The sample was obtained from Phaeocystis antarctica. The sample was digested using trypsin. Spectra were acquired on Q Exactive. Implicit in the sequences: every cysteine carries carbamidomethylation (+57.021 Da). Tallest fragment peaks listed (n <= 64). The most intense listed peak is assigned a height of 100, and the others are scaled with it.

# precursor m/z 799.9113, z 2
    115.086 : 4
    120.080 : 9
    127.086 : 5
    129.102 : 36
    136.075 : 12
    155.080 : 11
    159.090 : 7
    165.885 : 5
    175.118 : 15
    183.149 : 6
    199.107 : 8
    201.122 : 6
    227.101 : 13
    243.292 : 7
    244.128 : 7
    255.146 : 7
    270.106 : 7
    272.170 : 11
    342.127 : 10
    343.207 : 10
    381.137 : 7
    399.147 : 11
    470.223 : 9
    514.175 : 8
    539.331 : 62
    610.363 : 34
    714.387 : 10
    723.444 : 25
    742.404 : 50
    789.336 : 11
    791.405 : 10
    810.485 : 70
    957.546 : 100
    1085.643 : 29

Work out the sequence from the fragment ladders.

Given a precursor m/z of 799.9113 and a charge of 2+, the neutral mass equals 1597.808 Da.

y series | from C-terminus | start H2O + H+ (19.018):
y1 175.118: +156.100 = R
y2 272.170: +97.052 = P
y3 343.207: +71.037 = A
y5 539.331: +196.124 = a gap (could be P + V, in either order)
y6 610.363: +71.032 = A
y7 723.444: +113.081 = L/I
y8 810.485: +87.041 = S
y9 957.546: +147.061 = F
y10 1085.643: +128.097 = K
The gap from the last y ion to the whole peptide (MH+) is 513.17, which corresponds to an unassigned stretch

b ladder, read from the N-terminal end, beginning with a proton (1.007):
b(n) 270.106: +269.099 = an unassigned stretch
b(n) 399.147: +129.041 = E
b(n) 514.175: +115.028 = D
b(n) 789.336: +275.161 = a gap (could be F + K, in either order)

Reading, N- to C-terminus: [269.099]EDKFSLA[196.124]APR (unresolved stretches are given as masses). Read L as L or I.

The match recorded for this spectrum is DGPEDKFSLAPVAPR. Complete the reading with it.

DGP accounts for the 269.099 gap (calc. 269.101).
PV accounts for the 196.124 gap (calc. 196.121).
Peptide mass: 1597.810 Da (calculated).

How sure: 0.99
Labelled peaks: {"immonium F": 120.080, "int(GP-CO)": 127.086, "int(GP)": 155.080, "y(1)": 175.118, "int(PE-CO)": 199.107, "int(SL)": 201.122, "int(PE)": 227.101, "int(DK)": 244.128, "y(2)-NH3": 255.146, "b(3)": 270.106, "y(2)": 272.170, "int(PED)": 342.127, "y(3)": 343.207, "b(4)-H2O": 381.137, "b(4)": 399.147, "int(PEDK)": 470.223, "b(5)": 514.175, "y(5)": 539.331, "y(6)": 610.363, "y(7)": 723.444, "y(14)^2+": 742.404, "b(7)": 789.336, "y(8)": 810.485, "y(9)": 957.546, "y(10)": 1085.643}